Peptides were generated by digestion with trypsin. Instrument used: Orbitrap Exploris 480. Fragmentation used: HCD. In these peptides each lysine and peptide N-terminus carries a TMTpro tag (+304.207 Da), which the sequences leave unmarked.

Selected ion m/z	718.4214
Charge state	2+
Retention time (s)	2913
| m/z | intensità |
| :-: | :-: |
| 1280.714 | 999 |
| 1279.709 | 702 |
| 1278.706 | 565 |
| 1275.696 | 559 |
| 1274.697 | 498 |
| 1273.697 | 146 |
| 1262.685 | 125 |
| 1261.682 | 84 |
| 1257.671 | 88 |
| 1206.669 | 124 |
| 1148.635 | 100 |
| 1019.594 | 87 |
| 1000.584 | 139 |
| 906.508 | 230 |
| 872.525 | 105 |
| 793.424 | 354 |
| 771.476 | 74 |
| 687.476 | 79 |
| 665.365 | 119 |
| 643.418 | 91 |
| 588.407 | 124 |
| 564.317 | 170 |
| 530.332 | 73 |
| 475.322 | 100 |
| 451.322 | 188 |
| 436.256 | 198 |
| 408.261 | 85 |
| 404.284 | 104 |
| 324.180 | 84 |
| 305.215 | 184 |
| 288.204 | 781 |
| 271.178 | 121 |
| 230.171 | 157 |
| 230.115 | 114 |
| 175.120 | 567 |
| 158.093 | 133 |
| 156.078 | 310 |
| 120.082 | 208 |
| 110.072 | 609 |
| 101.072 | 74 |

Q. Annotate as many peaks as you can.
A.
175.120 y1
288.204 y2
530.332 y4
643.418 y5
771.476 y6
872.525 y7
1000.584 y8
436.256 b1
564.317 b2
665.365 b3
793.424 b4
906.508 b5
1019.594 b6
1148.635 b7
158.093 y1-17
271.178 y2-17
408.261 a1
101.072 immonium Q
305.215 tag ion

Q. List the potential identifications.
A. MQTQLLELR
Estimated confidence: 0.99

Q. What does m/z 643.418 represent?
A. You are looking at y5 at m/z 643.418, which corresponds to the last 5 residues (LLELR), charge 1+.